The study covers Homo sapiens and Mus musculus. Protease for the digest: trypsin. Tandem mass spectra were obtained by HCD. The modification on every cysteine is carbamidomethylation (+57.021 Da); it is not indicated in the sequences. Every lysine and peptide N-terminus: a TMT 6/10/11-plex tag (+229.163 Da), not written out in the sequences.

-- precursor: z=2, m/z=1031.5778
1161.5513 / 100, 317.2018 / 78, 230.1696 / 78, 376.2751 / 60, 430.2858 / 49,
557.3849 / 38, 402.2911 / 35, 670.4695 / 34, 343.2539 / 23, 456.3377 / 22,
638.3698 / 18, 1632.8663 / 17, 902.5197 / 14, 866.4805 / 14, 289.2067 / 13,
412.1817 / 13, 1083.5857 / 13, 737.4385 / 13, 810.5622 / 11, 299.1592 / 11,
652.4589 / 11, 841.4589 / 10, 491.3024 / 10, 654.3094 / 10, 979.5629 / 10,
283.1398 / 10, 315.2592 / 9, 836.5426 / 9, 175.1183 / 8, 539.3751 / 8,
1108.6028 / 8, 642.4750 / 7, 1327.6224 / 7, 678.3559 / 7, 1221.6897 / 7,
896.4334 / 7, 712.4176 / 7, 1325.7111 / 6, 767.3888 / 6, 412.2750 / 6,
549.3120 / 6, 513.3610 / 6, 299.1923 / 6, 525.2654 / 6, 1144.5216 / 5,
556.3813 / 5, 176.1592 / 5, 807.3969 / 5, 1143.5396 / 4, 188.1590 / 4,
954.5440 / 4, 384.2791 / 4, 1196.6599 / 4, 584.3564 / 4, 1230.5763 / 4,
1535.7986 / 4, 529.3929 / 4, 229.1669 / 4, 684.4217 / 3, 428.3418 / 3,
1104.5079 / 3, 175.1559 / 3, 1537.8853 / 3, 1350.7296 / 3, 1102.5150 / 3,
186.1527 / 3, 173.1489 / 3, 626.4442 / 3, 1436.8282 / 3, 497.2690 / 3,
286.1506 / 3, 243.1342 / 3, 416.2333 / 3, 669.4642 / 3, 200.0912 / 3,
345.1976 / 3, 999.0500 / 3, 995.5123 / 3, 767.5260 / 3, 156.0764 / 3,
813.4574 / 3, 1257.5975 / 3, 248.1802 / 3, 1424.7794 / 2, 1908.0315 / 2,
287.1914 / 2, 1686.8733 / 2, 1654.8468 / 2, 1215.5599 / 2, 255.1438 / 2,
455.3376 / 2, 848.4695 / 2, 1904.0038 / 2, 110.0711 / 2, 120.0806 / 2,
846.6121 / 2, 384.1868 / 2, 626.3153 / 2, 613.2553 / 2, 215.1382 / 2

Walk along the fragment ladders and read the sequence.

For precursor m/z 1031.5778 and charge 2+: neutral mass 2061.141 Da.

y series, C-terminal residue first, counted from water plus a proton (19.018):
y1 376.2751: +357.2573 = K(+229.16)
y2 491.3024: +115.0273 = D
y3 638.3698: +147.0674 = F
y4 737.4385: +99.0687 = V
y5 866.4805: +129.0420 = E
y6 979.5629: +113.0824 = L/I
y7 1108.6028: +129.0399 = E
y8 1221.6897: +113.0869 = L/I
y9 1350.7296: +129.0399 = E
y11 1535.7986: +185.0690 = possibly A + N, or G + Q
y12 1632.8663: +97.0677 = P
Mass difference, last y ion to MH+: 429.28 = possibly L/I + S, or T + V, after taking off the terminal +229.16

Here is the b series, read from the N-terminus and starting from a proton (1.007):
b1 317.2018: +316.1945 = S with the terminal +229.16
b2 430.2858: +113.0840 = L/I
b4 584.3564: +154.0706 = possibly G + P
b5 712.4176: +128.0612 = Q
b6 841.4589: +129.0413 = E
b7 954.5440: +113.0851 = L/I
b8 1083.5857: +129.0417 = E
b9 1196.6599: +113.0742 = L/I
b10 1325.7111: +129.0512 = E
b11 1424.7794: +99.0683 = V
b13 1686.8733: +262.0939 = possibly D + F, or M + M
From the last b ion to the whole peptide (MH+ - H2O): 357.26 = K(+229.16)

Between the cleavages of b 584.3564 and y 1535.7986, by the precursor mass: 57.00 = G

This spectrum was matched to SIPGQELEIEVFDK, which has a computed mass of 2061.140 Da. Note that the steps do not separate L from I.

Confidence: confident, 99%
Assigned peaks:
imm. F: 120.0806
cleaved tag: 230.1696
internal-PGQ: 283.1398
a1: 289.2067
b1: 317.2018
y1: 376.2751
a2: 402.2911
internal-PGQE: 412.1817
b2-H2O: 412.2750
b2: 430.2858
y2: 491.3024
internal-PGQEL: 525.2654
b4: 584.3564
y3: 638.3698
internal-PGQELE: 654.3094
a5: 684.4217
b5: 712.4176
y4: 737.4385
b6: 841.4589
y5-H2O: 848.4695
y5: 866.4805
b7: 954.5440
y6: 979.5629
b8: 1083.5857
y7: 1108.6028
b9: 1196.6599
y8: 1221.6897
b10: 1325.7111
y9: 1350.7296
b11: 1424.7794
y11: 1535.7986
y12: 1632.8663
b13: 1686.8733